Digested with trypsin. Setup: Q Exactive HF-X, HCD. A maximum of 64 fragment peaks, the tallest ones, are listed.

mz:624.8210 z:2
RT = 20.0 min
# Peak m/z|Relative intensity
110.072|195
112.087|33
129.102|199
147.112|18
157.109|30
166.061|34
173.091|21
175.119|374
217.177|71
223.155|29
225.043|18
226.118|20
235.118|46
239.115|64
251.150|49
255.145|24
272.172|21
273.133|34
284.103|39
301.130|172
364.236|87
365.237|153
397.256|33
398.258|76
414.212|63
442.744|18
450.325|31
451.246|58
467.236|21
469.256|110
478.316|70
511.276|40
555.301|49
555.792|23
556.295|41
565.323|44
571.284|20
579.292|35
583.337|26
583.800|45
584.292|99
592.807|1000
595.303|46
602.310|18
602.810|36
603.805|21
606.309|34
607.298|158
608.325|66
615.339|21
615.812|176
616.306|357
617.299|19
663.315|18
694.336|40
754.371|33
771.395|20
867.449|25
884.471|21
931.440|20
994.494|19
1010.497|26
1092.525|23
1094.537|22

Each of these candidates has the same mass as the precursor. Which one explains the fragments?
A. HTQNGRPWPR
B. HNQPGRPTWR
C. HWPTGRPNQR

A, sequence HTQNGRPWPR. The matched b and y ions number 6 for A, 2 for B and 2 for C.

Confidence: confident
Annotated peaks: 110.072: imm(H) | 112.087: imm(R-17) | 157.109: y1-18 | 175.119: y1 | 239.115: b2 | 255.145: y2-17 | 272.172: y2 | 555.301: y4 | 556.295: y9^2 | 615.812: precursor-18^2 | 616.306: precursor-17^2 | 694.336: b6 | 1094.537: y9-17